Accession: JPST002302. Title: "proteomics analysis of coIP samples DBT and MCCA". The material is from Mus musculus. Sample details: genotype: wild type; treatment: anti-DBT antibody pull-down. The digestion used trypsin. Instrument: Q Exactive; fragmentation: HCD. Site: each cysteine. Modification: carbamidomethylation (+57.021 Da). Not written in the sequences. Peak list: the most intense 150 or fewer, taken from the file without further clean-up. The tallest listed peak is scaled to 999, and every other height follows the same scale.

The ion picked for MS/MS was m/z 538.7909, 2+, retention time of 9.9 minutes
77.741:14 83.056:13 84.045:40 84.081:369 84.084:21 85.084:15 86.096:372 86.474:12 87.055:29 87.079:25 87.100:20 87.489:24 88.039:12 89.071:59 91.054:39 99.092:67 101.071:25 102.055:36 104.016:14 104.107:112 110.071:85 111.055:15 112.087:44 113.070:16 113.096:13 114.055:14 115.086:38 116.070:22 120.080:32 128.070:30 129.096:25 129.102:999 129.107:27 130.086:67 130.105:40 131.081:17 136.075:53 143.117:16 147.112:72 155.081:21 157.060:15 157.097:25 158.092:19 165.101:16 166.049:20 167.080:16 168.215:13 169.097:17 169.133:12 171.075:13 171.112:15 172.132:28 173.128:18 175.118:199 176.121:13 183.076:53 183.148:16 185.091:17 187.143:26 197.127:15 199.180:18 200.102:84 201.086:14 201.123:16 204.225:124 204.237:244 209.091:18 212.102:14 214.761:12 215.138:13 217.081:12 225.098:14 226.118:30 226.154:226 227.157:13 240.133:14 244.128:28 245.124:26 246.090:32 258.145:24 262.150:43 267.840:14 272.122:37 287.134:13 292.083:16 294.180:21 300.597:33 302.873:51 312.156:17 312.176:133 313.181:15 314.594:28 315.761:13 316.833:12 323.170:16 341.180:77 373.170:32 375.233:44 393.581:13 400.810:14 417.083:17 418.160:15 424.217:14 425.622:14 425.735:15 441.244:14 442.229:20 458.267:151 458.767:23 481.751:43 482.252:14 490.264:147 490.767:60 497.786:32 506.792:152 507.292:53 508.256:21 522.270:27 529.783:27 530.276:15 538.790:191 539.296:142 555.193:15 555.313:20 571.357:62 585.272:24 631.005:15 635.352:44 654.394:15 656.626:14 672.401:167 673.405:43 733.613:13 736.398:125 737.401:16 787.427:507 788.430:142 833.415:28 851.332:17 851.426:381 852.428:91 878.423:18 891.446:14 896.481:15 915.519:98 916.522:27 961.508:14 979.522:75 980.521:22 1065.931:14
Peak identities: {"84.081": "immonium K-NH3", "85.084": "immonium K-NH3 iso1", "86.096": "immonium L/I", "88.039": "immonium D", "112.087": "immonium R-NH3", "158.092": "y1-NH3", "175.118": "y1", "176.121": "y1 iso1", "226.154": "b2", "227.157": "b2 iso1", "245.124": "y2-NH3", "262.150": "y2", "323.170": "b3-H2O", "341.180": "b3", "375.233": "y3", "424.217": "b4-H2O", "442.229": "b4", "458.267": "y4-CH4SO", "481.751": "y8-NH3++", "482.252": "y8-NH3++ iso1", "490.264": "y8++", "490.767": "y8++ iso1", "506.792": "prec-CH4SO++", "507.292": "prec-CH4SO++ iso1", "522.270": "y4", "529.783": "prec-H2O++", "530.276": "prec-NH3++", "538.790": "prec++", "539.296": "prec++ iso1", "555.313": "b5", "571.357": "y5-CH4SO", "635.352": "y5", "672.401": "y6-CH4SO", "673.405": "y6-CH4SO iso1", "736.398": "y6", "737.401": "y6 iso1", "787.427": "y7-CH4SO", "788.430": "y7-CH4SO iso1", "833.415": "y7-H2O", "851.426": "y7", "852.428": "y7 iso1", "915.519": "y8-CH4SO", "916.522": "y8-CH4SO iso1", "961.508": "y8-H2O", "979.522": "y8", "980.521": "y8 iso1"}
Likeliest peptide: PKDTLM[+15.9949]ISR - secure
Modifications: oxidation on M6
Elemental formula: C45H81N13O15S
Explained intensity: 53%
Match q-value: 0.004
Neutral mass: 1075.567 Da
Order taken from the database: none